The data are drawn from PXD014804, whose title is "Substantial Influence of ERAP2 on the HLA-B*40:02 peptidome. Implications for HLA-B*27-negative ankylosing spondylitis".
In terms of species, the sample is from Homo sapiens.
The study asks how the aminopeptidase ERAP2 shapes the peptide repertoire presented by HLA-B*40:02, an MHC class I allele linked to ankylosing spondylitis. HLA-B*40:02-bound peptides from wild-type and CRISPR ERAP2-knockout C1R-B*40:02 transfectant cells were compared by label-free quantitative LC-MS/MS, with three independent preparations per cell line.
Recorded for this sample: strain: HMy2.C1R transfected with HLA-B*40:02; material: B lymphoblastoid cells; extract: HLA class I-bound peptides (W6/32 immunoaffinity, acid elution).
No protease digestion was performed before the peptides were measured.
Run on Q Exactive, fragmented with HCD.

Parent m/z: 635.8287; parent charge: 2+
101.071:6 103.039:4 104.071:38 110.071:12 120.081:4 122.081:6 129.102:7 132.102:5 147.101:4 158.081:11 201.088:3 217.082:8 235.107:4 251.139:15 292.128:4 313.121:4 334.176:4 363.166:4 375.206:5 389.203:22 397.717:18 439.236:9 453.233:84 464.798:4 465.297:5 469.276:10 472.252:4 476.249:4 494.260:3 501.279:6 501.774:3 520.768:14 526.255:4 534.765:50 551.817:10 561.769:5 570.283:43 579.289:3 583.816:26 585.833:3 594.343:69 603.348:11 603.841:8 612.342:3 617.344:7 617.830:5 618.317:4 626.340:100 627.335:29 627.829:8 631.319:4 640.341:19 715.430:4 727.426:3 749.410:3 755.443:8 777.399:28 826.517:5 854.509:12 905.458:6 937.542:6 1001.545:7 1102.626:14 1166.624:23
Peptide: REVSPAHQYAL, probability 99%
Molecular formula: C56H87N17O17; Monoisotopic mass: 1269.6466 Da; Precursor mass error: -2.9 ppm; Explained intensity: 36%; From protein: Prenylated Rab acceptor protein 1 (RABAC1, Q9UI14); Protein positions: 124-134; Organism: Homo sapiens
Annotation: Imm-Q = 101.071 | Imm-H = 110.071 | y1 = 132.102 | QYA internal = 363.166 | b7++ = 389.203 | b8++ = 453.233 | b4 = 472.252 | y4-H2O = 476.249 | y4 = 494.260 | b9-NH3++ = 526.255 | b9++ = 534.765 | b10-NH3++ = 561.769 | b10++ = 570.283 | a6 = 612.342 | y5 = 631.319 | b6 = 640.341 | a7 = 749.410 | b7 = 777.399 | b8 = 905.458